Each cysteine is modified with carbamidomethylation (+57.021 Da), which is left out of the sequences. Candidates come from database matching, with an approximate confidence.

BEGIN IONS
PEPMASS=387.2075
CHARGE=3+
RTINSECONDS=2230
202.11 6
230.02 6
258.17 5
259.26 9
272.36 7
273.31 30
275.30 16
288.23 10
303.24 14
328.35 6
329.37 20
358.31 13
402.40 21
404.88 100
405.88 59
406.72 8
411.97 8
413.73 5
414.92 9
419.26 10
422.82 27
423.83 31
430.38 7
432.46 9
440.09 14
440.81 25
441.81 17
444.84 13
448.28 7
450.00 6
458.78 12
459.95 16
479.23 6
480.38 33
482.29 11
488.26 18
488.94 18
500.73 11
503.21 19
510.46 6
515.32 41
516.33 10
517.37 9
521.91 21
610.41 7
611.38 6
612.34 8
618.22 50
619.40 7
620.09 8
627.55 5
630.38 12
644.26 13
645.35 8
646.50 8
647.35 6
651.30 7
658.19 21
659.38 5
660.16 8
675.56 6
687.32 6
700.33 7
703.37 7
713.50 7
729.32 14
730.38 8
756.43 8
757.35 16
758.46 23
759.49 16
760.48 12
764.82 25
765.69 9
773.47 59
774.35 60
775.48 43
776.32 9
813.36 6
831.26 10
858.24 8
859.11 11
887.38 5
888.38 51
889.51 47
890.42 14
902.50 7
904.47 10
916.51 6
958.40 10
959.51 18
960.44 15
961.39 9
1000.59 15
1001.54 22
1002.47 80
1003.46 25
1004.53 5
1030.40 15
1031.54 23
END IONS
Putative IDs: {"IAAETDRDIR": "favoured, 75%", "LRDDTEAAIR": "outside chance, 25%"}
Fragment matches for the leading candidate: {"202.11": "c2", "273.31": "c3", "444.84": "z7(2+)", "480.38": "z8(2+)", "503.21": "c5", "618.22": "c6", "658.19": "z5", "774.35": "c7", "888.38": "z7", "959.51": "z8", "1002.47": "c9", "1030.40": "z9"}

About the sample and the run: Proteolysis was carried out with trypsin. Instrument and fragmentation method: LTQ Orbitrap Velos, ETD. MS2 resolution: low (0.5 m/z tolerance).